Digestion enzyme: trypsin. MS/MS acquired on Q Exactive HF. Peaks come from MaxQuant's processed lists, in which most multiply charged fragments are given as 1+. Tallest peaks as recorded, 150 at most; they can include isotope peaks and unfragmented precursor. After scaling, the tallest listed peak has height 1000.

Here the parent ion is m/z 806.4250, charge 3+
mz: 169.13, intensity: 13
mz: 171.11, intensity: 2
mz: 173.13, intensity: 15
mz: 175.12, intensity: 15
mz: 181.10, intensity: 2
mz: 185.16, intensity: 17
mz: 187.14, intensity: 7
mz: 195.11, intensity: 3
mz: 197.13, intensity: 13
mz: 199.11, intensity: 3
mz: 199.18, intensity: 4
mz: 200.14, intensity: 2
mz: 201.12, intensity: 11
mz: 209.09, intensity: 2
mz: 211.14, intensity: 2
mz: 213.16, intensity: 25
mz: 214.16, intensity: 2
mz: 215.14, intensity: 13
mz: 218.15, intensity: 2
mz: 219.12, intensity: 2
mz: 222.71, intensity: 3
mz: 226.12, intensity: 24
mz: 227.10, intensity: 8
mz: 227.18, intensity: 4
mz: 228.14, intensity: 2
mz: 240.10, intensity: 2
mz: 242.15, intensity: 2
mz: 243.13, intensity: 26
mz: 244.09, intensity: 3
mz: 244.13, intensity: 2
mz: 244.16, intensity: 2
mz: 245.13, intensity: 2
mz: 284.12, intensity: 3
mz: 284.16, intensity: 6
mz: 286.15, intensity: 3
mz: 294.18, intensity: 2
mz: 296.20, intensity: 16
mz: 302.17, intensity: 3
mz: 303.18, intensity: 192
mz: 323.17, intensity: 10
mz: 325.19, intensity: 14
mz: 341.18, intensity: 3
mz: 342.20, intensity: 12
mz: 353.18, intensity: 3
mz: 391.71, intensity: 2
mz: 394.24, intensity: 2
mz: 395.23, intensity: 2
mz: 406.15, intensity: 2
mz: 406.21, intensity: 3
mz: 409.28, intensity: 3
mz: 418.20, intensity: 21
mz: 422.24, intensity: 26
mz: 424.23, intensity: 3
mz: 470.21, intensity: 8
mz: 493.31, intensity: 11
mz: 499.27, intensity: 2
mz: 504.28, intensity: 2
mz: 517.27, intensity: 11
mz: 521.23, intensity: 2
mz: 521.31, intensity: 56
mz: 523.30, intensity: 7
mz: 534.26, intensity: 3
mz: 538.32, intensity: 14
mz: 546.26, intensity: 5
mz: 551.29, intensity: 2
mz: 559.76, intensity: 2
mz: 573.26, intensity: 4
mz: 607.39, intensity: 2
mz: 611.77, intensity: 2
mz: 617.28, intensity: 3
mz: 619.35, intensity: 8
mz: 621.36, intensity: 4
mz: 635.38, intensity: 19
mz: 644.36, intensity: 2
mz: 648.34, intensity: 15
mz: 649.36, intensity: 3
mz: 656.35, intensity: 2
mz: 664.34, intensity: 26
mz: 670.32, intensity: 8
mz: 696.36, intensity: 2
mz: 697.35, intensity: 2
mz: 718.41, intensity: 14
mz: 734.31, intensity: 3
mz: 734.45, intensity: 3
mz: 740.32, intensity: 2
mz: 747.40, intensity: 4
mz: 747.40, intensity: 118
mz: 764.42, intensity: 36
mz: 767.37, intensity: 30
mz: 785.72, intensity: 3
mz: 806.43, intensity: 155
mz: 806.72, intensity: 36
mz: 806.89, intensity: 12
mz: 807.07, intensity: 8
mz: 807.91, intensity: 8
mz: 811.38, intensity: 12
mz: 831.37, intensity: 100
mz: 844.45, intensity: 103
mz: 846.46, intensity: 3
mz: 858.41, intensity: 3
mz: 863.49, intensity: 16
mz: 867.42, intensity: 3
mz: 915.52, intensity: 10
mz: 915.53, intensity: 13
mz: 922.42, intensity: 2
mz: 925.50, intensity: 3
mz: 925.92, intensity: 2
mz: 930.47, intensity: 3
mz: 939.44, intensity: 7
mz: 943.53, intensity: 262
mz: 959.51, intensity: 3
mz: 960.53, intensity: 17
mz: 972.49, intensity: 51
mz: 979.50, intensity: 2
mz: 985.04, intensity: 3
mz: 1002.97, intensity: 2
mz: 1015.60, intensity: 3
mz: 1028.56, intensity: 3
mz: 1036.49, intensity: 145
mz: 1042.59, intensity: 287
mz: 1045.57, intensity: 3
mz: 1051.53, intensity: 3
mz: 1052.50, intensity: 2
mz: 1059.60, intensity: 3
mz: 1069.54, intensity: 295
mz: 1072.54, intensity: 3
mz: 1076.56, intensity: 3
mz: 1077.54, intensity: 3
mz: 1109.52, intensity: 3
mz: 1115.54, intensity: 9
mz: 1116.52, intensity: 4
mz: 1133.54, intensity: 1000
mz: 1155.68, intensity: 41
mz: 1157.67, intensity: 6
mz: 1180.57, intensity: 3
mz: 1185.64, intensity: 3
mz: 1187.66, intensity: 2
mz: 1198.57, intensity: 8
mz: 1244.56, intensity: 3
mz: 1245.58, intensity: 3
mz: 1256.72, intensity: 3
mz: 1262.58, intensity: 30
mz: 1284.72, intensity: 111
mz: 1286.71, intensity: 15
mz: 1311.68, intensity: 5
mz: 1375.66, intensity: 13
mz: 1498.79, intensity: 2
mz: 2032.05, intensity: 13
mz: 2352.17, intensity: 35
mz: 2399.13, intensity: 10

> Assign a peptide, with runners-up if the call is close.
1. VPQPVPEPVVLEPPQM[Oxidation]FVDQR | very high

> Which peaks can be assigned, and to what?
- y1, 175.12
- y2, 303.18
- y3, 418.20
- y4, 517.27
- y5, 664.34
- y6, 811.38
- y7, 939.44
- y8, 1036.49
- y9, 1133.54
- y10, 1262.58
- y11, 1375.66
- b2, 197.13
- b3, 325.19
- b4, 422.24
- b5, 521.31
- b7, 747.40
- b8, 844.45
- b9, 943.53
- b10, 1042.59
- b11, 1155.68
- b12, 1284.72
- y2-NH3, 286.15
- y8-CH4SO, 972.49
- y9-CH4SO, 1069.54
- y9-H2O, 1115.54
- y9-NH3, 1116.52
- b5-NH3, 504.28
- a2, 169.13
- a4, 394.24
- a5, 493.31
- a9, 915.53
- a12, 1256.72
- precursor(3+), 806.43
- int(VL-CO), 185.16
- int(PP), 195.11
- int(PE-CO), 199.11
- int(PE-H2O), 209.09
- int(VL), 213.16
- int(LE-CO), 215.14
- int(PQ), 226.12
- int(PE), 227.10
- int(LE), 243.13
- int(DQ), 244.09
- int(PVP), 294.18
- int(PVV), 296.20
- int(PQP), 323.17
- int(VLE), 342.20
- int(PVVL), 409.28
- int(PPQM[Oxidation]), 470.21
- int(PVVLE), 538.32
- int(PPQM[Oxidation]F), 617.28
- int(PVPEPV), 619.35
- int(PEPVVL), 635.38
- int(PQPVPE), 648.34
- int(PQM[Oxidation]FVD), 734.31
- int(VL) M+1, 214.16
- int(LE) M+1, 244.13

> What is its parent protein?
Gb|AAD14519.1 (At5g09620, Q9LXC6), residues 206 to 226; the same sequence is also encoded elsewhere (other genes: 1).

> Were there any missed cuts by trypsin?
Missed sites: 0.